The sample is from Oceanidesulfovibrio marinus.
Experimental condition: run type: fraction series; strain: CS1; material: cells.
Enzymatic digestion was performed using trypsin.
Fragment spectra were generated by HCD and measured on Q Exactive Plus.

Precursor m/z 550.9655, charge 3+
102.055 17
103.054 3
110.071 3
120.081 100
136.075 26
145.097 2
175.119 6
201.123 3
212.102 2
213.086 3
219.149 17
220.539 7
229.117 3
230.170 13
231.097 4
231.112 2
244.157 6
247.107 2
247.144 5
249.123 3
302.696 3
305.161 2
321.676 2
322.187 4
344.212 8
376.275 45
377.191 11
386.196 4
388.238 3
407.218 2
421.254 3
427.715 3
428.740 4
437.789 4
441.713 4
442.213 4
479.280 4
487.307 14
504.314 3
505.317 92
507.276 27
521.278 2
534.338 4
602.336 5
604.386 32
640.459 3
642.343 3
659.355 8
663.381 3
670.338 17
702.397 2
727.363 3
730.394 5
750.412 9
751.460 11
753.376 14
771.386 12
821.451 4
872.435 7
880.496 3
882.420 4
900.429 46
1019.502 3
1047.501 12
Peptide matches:
1. (+229.16)-NYYTEFVEK(+229.16) - 99%
Modified residues: a TMT 6/10/11-plex tag on the N-terminus and a TMT 6/10/11-plex tag on K9
Calculated mass: 1649.8707 Da
Precursor mass error: +2.4 ppm
Share of listed intensity explained: 81%
Backbone bonds with an ion: 8 of 8
Residues the ladder does not order: none
Peak labels:
102.055 17 E immonium
103.054 3 unknown
110.071 3 unknown
120.081 100 F immonium
136.075 26 Y immonium
145.097 2 unknown
175.119 6 unknown
201.123 3 internal-VE-CO
212.102 2 unknown
213.086 3 internal-TE-H2O
219.149 17 internal-FV-CO
220.539 7 unknown
229.117 3 internal-VE
230.170 13 tag ion
231.097 4 internal-TE
231.112 2 unknown
244.157 6 y2-H2O++
247.107 2 unknown
247.144 5 internal-FV
249.123 3 unknown
302.696 3 y3++
305.161 2 unknown
321.676 2 unknown
322.187 4 unknown
344.212 8 b1+
376.275 45 y1+
377.191 11 unknown
386.196 4 unknown
388.238 3 unknown
407.218 2 unknown
421.254 3 unknown
427.715 3 unknown
428.740 4 unknown
437.789 4 unknown
441.713 4 unknown
442.213 4 unknown
479.280 4 a2+
487.307 14 y2-H2O+
504.314 3 unknown
505.317 92 y2+
507.276 27 b2+
521.278 2 unknown
534.338 4 unknown
602.336 5 unknown
604.386 32 y3+
640.459 3 unknown
642.343 3 a3+
659.355 8 unknown
663.381 3 unknown
670.338 17 b3+
702.397 2 unknown
727.363 3 unknown
730.394 5 unknown
750.412 9 unknown
751.460 11 y4+
753.376 14 b4-H2O+
771.386 12 b4+
821.451 4 unknown
872.435 7 a5+
880.496 3 y5+
882.420 4 b5-H2O+
900.429 46 b5+
1019.502 3 a6+
1047.501 12 b6+
Probable co-eluting peptide: (+229.16)-SAVDGATASELVFR, 3+, precursor 551.30. Ions: y1+ 175.12; y2+ 322.19; b2+ 388.24; y3+ 421.25; y4+ 534.34; b4+ 602.34; b5+ 659.36; y5+ 663.38; b6+ 730.39; y6+ 750.41; y7+ 821.45